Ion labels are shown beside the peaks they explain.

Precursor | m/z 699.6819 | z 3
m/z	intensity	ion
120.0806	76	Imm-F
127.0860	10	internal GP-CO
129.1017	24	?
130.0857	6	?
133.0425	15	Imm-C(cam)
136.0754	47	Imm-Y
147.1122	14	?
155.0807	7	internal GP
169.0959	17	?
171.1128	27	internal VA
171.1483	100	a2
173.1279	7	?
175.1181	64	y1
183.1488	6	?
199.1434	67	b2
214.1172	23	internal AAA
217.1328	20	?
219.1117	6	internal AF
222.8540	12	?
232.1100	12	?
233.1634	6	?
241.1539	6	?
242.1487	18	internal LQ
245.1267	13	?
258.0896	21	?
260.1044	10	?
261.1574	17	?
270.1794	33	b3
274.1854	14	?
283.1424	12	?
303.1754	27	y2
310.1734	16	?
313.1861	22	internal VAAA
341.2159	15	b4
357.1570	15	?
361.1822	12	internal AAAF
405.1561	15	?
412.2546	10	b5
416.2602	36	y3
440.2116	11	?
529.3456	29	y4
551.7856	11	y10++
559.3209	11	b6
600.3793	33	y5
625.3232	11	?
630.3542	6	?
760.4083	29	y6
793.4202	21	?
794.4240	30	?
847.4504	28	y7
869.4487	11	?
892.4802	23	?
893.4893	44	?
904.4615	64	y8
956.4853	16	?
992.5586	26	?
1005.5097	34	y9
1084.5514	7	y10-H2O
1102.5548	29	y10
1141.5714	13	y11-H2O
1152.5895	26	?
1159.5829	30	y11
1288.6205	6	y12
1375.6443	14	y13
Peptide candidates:
1. VVAAAFYSEGPTGSC[Carbamidomethyl]ALLQR (0.99)
Chemical formula: C92H145N25O29S
Monoisotopic mass: 2096.0361 Da
Mass error: -5.8 ppm
Matched intensity: 66%
Cleavages seen: 18 of 19
Protein's organism: Mus musculus
Precursor neutral mass: 2096.024 Da
Order not shown by the fragments: none

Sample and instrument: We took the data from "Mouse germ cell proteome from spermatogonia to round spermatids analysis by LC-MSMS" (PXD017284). Sample organism: Mus musculus. Recorded for this sample: material: male germ cells; fraction: fraction 4. Digestion: trypsin. Instrument: Q Exactive HF (fragmentation by HCD).